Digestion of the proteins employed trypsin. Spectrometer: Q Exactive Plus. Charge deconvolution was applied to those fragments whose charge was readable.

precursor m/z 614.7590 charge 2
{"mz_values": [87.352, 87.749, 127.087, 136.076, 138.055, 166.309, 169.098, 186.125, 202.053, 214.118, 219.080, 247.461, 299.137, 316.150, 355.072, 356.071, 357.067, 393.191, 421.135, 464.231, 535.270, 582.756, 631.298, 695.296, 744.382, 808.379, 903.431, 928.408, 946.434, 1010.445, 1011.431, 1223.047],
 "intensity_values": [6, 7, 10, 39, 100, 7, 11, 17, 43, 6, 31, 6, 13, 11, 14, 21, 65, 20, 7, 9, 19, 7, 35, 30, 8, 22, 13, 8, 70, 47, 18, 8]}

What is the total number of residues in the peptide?
Its length is 11 residues.

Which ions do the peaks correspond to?
mz,ion
214.118,internal-AAA
219.080,b2
316.150,internal-SDL
393.191,y3
421.135,b4
464.231,y4
535.270,y5
631.298,y6-CH4SO
695.296,y6
744.382,y7-CH4SO
808.379,y7
1010.445,y9

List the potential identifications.
AM(ox)SDLC(cam)AAAM(ox)R (confidence 0.99)